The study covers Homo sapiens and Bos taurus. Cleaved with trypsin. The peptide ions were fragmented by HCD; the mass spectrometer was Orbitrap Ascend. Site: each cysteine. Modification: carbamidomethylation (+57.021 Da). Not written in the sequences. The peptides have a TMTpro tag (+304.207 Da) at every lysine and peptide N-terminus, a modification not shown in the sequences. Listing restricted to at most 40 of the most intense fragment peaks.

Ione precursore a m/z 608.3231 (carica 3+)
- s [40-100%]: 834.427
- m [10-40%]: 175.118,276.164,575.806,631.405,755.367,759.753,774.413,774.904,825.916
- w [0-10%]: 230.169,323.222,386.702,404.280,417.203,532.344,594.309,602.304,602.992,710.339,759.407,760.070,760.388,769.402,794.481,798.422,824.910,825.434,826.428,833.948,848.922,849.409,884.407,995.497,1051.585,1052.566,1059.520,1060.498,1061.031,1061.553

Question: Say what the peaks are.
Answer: 175.12 y(1), 276.16 y(2), 386.70 y(6)++, 710.34 y(11)++, 404.28 b(1), 532.34 b(2), 631.41 b(3), 794.48 b(4), 1051.59 b(6), 774.41 b(10)++, 755.37 y(6)-NH3, 884.41 y(7)-NH3

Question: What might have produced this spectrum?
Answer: VQVYQEPNRETR
Confidence: near certain

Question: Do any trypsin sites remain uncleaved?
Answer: Yes: after R9 (1 in all).

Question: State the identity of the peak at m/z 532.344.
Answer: m/z 532.344 is assigned as b(2), that is, the first 2 residues (VQ), charge 1+.